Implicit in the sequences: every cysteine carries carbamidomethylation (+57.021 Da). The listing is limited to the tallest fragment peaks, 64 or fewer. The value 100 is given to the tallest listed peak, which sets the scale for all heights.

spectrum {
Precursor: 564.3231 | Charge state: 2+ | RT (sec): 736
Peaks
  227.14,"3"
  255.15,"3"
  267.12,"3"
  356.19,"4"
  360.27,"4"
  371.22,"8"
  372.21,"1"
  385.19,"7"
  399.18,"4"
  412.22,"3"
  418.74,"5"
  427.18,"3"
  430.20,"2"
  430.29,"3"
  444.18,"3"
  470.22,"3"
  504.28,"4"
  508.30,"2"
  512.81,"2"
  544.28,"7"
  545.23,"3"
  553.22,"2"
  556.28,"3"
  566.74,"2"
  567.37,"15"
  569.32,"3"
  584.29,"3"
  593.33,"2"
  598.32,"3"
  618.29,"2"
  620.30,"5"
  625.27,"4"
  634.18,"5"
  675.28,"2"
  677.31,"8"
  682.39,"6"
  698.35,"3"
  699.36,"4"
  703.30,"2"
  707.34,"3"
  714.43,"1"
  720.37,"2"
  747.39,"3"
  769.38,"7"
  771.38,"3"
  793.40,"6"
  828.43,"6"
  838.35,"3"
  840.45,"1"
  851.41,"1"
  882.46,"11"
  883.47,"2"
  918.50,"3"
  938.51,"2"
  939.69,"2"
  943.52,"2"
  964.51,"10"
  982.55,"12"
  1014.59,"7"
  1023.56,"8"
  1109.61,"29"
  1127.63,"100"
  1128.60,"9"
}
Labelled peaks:
mz,ion
567.37,y5
714.43,y6
698.35,b6
769.38,b7
385.19,b7(2+)
882.46,b8
964.51,b9-17
1127.63,precursor
Best match: NGKNFHAIVK (prob. 90%)
Modifications: none
Elemental formula: C51H82N16O13
Precursor mass error: +6.1 ppm
Share of listed intensity explained: 40%
Bond coverage: 5 of 9

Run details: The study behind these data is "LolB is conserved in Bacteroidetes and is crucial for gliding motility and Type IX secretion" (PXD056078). Species: Flavobacterium johnsoniae. The digesting enzyme was trypsin. These spectra were measured on timsTOF Pro.